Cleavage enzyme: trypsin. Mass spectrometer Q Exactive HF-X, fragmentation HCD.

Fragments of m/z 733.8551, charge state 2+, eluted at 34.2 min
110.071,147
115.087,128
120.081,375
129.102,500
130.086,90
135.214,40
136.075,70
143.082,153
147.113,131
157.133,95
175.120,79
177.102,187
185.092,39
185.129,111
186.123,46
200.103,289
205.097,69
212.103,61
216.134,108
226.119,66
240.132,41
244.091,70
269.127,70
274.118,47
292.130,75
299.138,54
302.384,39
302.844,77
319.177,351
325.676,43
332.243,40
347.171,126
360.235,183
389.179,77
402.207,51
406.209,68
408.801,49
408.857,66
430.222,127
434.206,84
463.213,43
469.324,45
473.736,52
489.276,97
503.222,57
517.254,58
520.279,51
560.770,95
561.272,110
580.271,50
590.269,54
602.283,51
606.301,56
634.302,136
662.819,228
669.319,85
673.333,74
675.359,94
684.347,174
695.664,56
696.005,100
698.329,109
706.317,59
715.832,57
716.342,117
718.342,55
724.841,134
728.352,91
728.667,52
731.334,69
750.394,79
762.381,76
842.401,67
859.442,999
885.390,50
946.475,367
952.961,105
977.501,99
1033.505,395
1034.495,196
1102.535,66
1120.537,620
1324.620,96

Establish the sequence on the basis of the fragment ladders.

Neutral mass 1465.696 Da (precursor m/z 733.8551, 2+).

We read the y series from the C-terminus, starting from water plus a proton (19.018):
y1 147.113: +128.095 = K
y3 360.235: +213.122 = perhaps G + R, or N + V (order unknown)
y4 489.276: +129.041 = E
y5 675.359: +186.083 = W
y6 762.381: +87.022 = S
y7 859.442: +97.061 = P
y8 946.475: +87.033 = S
y9 1033.505: +87.030 = S
y10 1120.537: +87.032 = S
y12 1324.620: +204.083 = perhaps F + G (order unknown)
From the final y ion to the full peptide (MH+): 142.08 = perhaps A + A

b series, N-terminal end first, starting from the mass of a proton (1.007):
b2 143.082: +142.075 = perhaps A + A
b3 200.103: +57.021 = G
b4 347.171: +147.068 = F
b5 434.206: +87.035 = S

Sequence with mass gaps: (142.075 Da)GFSSSPSWE(213.122 Da)K.

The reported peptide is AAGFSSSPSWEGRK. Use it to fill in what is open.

AA weighs 142.074, for the gap of 142.075.
GR weighs 213.123, for the gap of 213.122.
The whole peptide comes to 1465.695 Da, against 1465.696 measured.

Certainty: 0.99
Marked peaks:
- 859.44: y7
- 1120.54: y10
- 129.10: y1-H2O
- 1033.51: y9
- 120.08: immonium F
- 946.48: y8
- 319.18: a4
- 200.10: b3
- 662.82: y12++
- 177.10: internal GF-CO
- 360.24: y3
- 143.08: b2
- 634.30: y11++
- 724.84: precursor-H2O++
- 147.11: y1
- 115.09: a2
- 430.22: y7++
- 347.17: b4
- 561.27: y10++ 13C
- 698.33: y13++
- 489.28: y4
- 1324.62: y12
- 560.77: y10++
- 675.36: y5
- 130.09: y1-NH3
- 434.21: b5
- 762.38: y6
- 292.13: internal GFS
- 205.10: internal GF
- 406.21: a5
- 842.40: y7-NH3
- 1102.54: y10-H2O
- 517.25: y9++
- 503.22: b6-H2O
- 473.74: y8++
- 274.12: internal SW
- 185.09: internal SP